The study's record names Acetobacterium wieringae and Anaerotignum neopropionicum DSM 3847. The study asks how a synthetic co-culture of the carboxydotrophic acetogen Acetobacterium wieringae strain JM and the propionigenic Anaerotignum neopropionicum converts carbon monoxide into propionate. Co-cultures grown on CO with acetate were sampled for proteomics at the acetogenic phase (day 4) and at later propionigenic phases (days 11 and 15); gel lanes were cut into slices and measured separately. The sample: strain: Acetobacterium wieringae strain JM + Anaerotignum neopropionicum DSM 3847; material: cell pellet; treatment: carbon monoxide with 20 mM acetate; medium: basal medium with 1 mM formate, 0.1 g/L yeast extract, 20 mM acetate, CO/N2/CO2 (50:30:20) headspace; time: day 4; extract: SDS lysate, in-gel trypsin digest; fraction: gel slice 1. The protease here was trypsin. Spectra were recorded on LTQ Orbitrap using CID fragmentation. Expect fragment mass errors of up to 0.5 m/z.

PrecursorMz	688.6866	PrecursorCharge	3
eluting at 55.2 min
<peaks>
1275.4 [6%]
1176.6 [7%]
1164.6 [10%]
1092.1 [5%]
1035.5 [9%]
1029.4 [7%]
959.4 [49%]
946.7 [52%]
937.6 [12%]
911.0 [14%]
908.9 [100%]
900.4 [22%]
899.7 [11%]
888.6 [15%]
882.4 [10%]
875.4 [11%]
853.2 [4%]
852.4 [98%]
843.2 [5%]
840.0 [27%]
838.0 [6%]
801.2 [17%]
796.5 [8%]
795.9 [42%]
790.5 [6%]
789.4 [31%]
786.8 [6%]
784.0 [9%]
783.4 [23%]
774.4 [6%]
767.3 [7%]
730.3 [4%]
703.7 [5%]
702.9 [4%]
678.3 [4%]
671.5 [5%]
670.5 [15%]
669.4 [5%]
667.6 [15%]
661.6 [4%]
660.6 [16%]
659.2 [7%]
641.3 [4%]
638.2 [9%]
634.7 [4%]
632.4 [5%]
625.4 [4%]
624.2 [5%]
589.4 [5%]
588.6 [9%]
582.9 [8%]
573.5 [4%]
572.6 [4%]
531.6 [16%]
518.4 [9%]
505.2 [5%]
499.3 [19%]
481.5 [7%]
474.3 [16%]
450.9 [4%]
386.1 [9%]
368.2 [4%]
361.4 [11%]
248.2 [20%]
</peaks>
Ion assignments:
248.2: y2
361.4: y3
474.3: y4
531.6: y5
660.6: y6
789.4: y7
888.6: y8
1035.5: y9
518.4: y9^2+
1164.6: y10
582.9: y10^2+
632.4: y11^2+
667.6: y12^2+
703.7: y13^2+
840.0: y15^2+
875.4: y16^2+
911.0: y17^2+
946.7: y18^2+
386.1: b5
499.3: b6
730.3: b8
801.2: b9
900.4: b10
450.9: b10^2+
1029.4: b11
1176.6: b12
638.2: b13^2+
702.9: b14^2+
767.3: b15^2+
795.9: b16^2+
852.4: b17^2+
908.9: b18^2+
959.4: b19^2+
937.6: y18-18^2+
368.2: b5-18
641.3: b7-18
882.4: b10-18
786.8: b16-18^2+
783.4: y14^2+ or b9-18
661.6: y6 iso1
790.5: y7 iso1
Candidate: TAAAAIC(cam)AAVEM(ox)VEEGLITK (0.99)
Molecular formula: C87H150N22O31S2
Theoretical neutral mass: 2063.0279 Da
Mass error: +4.9 ppm
Matched intensity: 84%
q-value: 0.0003
Neutral mass: 2063.038 Da
Order not shown by the fragments: T1-A2